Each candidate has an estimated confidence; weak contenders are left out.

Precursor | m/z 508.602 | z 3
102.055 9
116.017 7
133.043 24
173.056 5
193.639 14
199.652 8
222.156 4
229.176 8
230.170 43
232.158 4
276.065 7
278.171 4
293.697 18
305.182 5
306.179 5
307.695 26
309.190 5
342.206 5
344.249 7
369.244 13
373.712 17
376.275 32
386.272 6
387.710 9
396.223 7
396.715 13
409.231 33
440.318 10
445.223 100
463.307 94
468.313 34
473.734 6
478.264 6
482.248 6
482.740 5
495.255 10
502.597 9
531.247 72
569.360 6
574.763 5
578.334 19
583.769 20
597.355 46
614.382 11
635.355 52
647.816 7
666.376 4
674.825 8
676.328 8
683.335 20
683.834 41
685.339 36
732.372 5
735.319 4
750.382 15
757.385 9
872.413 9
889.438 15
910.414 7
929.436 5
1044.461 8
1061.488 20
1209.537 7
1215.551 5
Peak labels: 445.223 (b5^2); 463.307 (y2); 531.247 (b7^2); 635.355 (y4); 597.355 (b3-NH3); 230.170 (whole tag); 468.313 (b2-NH3); 376.275 (y1); 307.695 (b3^2); 133.043 (imm. C(cam)); 1061.488 (b7); 578.334 (y3); 889.438 (b5); 750.382 (y5); 193.639 (b1^2); 614.382 (b3); 872.413 (b5-NH3); 387.710 (b4^2); 502.597 (prec-H2O^3); 757.385 (b4-NH3); 102.055 (imm. E); 1044.461 (b7-NH3); 276.065 (internal C[+57.0215]D); 910.414 (y6); 473.734 (b6^2); 386.272 (b1); 732.372 (y5-H2O); 173.056 (internal DG); 574.763 (b8^2); 929.436 (b6-NH3); 232.158 (y2^2)
Proposed sequence: [+229.1629]-RVEC[+57.0215]DGDSK[+229.1629] [0.99]
Mods: a TMT 6/10/11-plex tag on the N-terminus, carbamidomethylation on C4 and a TMT 6/10/11-plex tag on K9
Bonds covered: 7 of 8
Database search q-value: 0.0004
Species: Rattus norvegicus
Measured neutral mass: 1522.784 Da

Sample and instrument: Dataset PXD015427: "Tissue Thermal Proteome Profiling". The sample was sourced from Rattus norvegicus. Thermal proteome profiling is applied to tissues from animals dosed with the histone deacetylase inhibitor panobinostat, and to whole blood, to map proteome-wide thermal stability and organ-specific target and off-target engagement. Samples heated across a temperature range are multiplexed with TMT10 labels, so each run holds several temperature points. The digestion used trypsin. Setup: Q Exactive, HCD.